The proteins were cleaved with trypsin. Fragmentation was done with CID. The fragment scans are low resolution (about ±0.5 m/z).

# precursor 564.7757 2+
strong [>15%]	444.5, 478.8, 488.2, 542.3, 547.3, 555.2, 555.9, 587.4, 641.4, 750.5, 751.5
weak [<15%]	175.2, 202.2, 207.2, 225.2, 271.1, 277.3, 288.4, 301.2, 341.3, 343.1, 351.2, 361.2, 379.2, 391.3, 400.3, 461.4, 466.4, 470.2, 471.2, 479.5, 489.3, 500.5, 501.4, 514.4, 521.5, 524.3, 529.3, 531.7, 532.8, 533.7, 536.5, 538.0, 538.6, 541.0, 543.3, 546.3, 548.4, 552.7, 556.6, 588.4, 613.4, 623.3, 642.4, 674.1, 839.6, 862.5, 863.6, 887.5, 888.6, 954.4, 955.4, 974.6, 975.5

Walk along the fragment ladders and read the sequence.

The neutral mass calculated from the precursor m/z 564.7757 and charge 2+ is 1127.537 Da.

y series, C-terminal end first, starting from the mass of water plus a proton (19.018):
y1 175.2: +156.2 = R
y3 391.3: +216.1 = a gap that fits C + L/I, or D + T, or E + S (order open)
y4 488.2: +96.9 = P
y5 587.4: +99.2 = V
y6 750.5: +163.1 = Y
y7 887.5: +137.0 = H
y8 974.6: +87.1 = S
From the final y ion to the whole peptide (MH+): 153.9 = a gap that fits G + P (order open)

For the b series, read from the N-terminus and start from a proton (1.007):
b 379.2: +378.2 = residues left unassigned
b 542.3: +163.1 = Y
b 641.4: +99.1 = V
b 954.4: +313.0 = residues left unassigned
Whole peptide (MH+, less water) minus the last b ion: 156.1 = R

Reading, N- to C-terminus: {153.9}SHYVP{216.1}R (unresolved stretches are given as masses).

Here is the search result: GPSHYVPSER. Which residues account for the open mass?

GP weighs 154.074, for the gap of 153.9.
SE weighs 216.075, for the gap of 216.1.
Total: 1127.536 Da calculated, 1127.537 Da from the precursor.

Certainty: 99%
Peak identities: 175.2: y1; 351.2: a4; 361.2: b4-H2O; 379.2: b4; 391.3: y3; 444.5: y7^2+; 470.2: y4-H2O; 478.8: y8-H2O^2+; 488.2: y4; 489.3: y4 13C; 514.4: a5; 524.3: b5-H2O; 536.5: y9^2+; 542.3: b5; 543.3: b5 13C; 555.9: p-H2O^2+; 556.6: p-NH3^2+; 587.4: y5; 588.4: y5 13C; 613.4: a6; 623.3: b6-H2O; 641.4: b6; 642.4: b6 13C; 750.5: y6; 751.5: y6 13C; 887.5: y7; 888.6: y7 13C; 954.4: b9; 955.4: b9 13C; 974.6: y8; 975.5: y8 13C